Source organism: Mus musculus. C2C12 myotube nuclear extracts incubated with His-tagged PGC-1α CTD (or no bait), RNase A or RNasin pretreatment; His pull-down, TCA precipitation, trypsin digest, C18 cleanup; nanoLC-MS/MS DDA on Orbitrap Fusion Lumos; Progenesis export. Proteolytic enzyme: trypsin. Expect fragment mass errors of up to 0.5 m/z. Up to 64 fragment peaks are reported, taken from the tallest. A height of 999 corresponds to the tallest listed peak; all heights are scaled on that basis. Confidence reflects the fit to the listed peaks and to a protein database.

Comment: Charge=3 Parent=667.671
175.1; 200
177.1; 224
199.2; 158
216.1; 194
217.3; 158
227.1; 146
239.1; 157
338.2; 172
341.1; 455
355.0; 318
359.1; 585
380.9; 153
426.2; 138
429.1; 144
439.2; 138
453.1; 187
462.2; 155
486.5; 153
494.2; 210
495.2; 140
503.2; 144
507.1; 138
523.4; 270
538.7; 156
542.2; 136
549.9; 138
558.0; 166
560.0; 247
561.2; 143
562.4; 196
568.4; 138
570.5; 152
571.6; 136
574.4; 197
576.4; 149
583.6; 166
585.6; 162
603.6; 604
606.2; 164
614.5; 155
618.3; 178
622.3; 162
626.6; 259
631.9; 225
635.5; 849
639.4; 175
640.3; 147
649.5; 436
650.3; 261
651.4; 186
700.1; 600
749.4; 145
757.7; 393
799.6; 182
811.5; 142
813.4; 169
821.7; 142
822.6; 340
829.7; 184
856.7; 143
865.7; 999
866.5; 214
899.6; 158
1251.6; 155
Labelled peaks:
y1+ +R	175.1
y11++	635.5
y12++ +E	700.1
y13++ +D	757.7
y15++ +SE	865.7
b4+	359.1
b6+ +ED	603.6
b15++	799.6
b8-H2O+	811.5
Plausible peptides:
* GDVSEDEPSLGRLNQTKR, 99%
Modifications: none; Calculated monoisotopic mass: 1999.9923 Da; Explained intensity: 31%; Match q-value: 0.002; From protein: mRNA cap guanine-N(7) methyltransferase (Rnmt, Q9D0L8); Protein's organism: Mus musculus; Measured neutral mass: 1999.991 Da